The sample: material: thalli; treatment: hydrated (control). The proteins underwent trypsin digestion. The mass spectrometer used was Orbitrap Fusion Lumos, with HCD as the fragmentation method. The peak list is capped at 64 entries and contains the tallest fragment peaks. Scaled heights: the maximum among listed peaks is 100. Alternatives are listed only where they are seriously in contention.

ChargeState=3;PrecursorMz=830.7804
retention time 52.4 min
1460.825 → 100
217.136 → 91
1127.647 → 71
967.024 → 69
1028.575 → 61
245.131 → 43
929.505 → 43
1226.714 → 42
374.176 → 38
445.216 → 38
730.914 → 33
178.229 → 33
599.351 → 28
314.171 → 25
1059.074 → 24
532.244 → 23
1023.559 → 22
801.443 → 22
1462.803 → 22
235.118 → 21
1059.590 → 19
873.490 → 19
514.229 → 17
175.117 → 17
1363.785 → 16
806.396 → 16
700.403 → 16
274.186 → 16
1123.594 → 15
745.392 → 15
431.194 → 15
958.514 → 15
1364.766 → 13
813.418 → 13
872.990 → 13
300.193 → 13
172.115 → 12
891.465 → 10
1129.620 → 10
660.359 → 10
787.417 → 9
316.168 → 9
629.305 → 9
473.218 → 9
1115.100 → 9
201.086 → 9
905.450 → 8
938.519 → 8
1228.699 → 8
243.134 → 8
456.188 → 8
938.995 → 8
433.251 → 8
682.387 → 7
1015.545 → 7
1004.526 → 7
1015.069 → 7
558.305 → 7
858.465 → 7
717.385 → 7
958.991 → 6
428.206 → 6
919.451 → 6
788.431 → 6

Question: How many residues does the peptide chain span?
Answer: 23 amino acid residues.

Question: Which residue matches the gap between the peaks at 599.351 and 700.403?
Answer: The residue mass of threonine (T) is 101.048, which matches the gap of 101.052.

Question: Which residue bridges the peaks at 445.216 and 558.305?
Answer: Between the peaks lies a gap of 113.089, matching leucine or isoleucine (L/I), for which the residue mass is 113.084.

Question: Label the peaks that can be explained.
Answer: 175.117 is y1 +R, 274.186 is y2 +V, 599.351 is y5 +PVE, 700.403 is y6 +T, 801.443 is y7 +T, 929.505 is y8 +Q, 1028.575 is y9 +V, 1127.647 is y10 +V, 1226.714 is y11 +V, 1363.785 is y12 +H, 682.387 is y12²⁺, 1460.825 is y13 +P, 730.914 is y13²⁺, 872.990 is y16²⁺ +GNL, 938.519 is y17²⁺ +M, 967.024 is y18²⁺ +G, 1023.559 is y19²⁺ +L, 1059.074 is y20²⁺ +A, 1123.594 is y21²⁺ +E, 245.131 is b2 +ML, 374.176 is b3 +E, 445.216 is b4 +A, 558.305 is b5 +L, 958.514 is y18-NH3²⁺, 1115.100 is y21-NH3²⁺, 217.136 is a2, 201.086 is internal EA, 235.118 is internal PH, 243.134 is internal LE, 314.171 is internal LEA, 873.490 is y16²⁺+i

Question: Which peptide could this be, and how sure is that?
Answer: MLEALGMGNLPHVVVQTTPVEVR
Probability: 99%
Other possibilities: none found